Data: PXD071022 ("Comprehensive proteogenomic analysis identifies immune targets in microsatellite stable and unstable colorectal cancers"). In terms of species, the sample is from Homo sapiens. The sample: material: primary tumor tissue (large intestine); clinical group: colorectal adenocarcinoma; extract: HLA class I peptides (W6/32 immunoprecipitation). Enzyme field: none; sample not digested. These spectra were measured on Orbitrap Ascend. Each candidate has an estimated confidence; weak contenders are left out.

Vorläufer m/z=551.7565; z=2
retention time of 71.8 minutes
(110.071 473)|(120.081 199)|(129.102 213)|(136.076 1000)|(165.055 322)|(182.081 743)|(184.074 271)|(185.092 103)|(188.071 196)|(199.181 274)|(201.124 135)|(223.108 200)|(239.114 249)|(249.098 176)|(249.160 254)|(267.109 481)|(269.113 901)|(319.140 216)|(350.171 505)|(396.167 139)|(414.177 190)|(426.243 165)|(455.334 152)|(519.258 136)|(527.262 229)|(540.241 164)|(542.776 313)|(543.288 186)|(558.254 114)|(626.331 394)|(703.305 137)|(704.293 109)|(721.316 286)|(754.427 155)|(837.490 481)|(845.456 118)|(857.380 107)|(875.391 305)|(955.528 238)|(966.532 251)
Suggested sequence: QENSVYLSY [0.99]
Calculated mass: 1101.4979 Da; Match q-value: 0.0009; Species: Homo sapiens; Residues whose order the peaks leave open: Q1-V5
Matched peaks:
ion	m/z
Y immonium	136.076
y1	182.081
y2	269.113
b5-H2O	540.241
b5	558.254
y5-H2O	626.331
b6-H2O	703.305
b6-NH3	704.293
b6	721.316
Probably co-isolated: HEFLVKPSF (2+, m/z 552.30): b2 267.109, y3 350.171, b3 414.177, b4 527.262, b6 754.427, y7 837.490, y8 966.532